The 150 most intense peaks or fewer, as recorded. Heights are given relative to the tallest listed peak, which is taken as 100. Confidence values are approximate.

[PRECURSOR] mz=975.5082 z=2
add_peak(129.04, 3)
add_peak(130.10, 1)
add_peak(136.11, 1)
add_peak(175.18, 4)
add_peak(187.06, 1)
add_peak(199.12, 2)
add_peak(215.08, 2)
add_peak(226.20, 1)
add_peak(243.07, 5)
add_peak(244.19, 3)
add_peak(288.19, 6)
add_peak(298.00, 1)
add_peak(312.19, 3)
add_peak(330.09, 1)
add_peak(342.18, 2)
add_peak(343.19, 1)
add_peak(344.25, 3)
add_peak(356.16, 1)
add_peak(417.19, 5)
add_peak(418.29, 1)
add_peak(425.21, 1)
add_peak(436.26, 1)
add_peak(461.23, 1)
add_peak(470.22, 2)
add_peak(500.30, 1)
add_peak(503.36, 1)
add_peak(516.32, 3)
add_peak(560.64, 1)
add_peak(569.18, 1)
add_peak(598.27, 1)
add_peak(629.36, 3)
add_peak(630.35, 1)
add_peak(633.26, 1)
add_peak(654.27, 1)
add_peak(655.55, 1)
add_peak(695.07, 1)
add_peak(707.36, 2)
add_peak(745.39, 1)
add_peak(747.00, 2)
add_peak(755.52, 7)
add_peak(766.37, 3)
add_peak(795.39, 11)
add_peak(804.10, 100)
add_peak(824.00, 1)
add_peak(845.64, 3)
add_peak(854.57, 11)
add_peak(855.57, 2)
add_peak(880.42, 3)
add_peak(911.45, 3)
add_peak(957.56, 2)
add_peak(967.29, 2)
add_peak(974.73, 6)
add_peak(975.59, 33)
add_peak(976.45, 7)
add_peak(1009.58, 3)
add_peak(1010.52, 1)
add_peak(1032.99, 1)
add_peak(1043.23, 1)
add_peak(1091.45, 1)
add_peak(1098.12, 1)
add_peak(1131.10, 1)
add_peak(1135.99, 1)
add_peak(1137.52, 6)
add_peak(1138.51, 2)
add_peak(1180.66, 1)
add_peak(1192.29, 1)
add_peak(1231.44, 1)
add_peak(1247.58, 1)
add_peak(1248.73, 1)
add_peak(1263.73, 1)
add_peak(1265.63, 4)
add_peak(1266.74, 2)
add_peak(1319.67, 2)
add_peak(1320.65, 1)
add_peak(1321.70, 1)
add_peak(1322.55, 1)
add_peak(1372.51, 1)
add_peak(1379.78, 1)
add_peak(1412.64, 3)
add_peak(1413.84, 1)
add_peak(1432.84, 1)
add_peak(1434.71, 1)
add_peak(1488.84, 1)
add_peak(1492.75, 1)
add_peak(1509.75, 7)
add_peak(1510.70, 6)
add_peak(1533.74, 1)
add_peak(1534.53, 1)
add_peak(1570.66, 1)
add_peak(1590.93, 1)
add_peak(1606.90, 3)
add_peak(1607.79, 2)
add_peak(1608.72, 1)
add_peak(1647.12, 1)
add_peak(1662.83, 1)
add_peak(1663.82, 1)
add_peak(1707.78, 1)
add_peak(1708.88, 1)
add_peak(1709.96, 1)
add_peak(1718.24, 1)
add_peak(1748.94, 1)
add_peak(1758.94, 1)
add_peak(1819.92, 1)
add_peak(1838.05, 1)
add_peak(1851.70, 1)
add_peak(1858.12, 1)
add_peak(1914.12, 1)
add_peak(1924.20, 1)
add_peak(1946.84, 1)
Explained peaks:
- y1+, 175.18
- y2+, 288.19
- y3+, 417.19
- y4+, 516.32
- y5+, 629.36
- y6+, 766.37
- y7+, 880.42
- y8+, 1009.58
- y9+, 1137.52
- y10+, 1265.63
- y11+, 1412.64
- y12+, 1509.75
- y12++, 755.52
- y13+, 1606.90
- y13++, 804.10
- y14++, 854.57
- b2+, 243.07
- b3+, 344.25
- y14-H2O++, 845.64
- b7-H2O+, 795.39
- y3+ M+1, 418.29
- y5+ M+1, 630.35
- y8+ M+1, 1010.52
- y9+ M+1, 1138.51
- y10+ M+1, 1266.74
- y11+ M+1, 1413.84
- y12+ M+1, 1510.70
- y13+ M+1, 1607.79
Matches: {"IETPPFQQENHLVEIR": 0.99}
Modifications: none | Calculated mass: 1949.0007 Da | Mass error: +0.6 ppm | Explained intensity: 61% | Order not fixed by the main ion series: I1-E2

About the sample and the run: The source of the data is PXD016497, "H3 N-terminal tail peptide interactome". The biological source of the sample is Xenopus laevis. Experimental condition: material: egg extract; extract: biotinylated H3.3 N-terminal tail peptide pull-down, streptavidin beads. The digesting enzyme was trypsin. Acquisition: HCD on Orbitrap Fusion. MS2 resolution: low (0.5 m/z tolerance).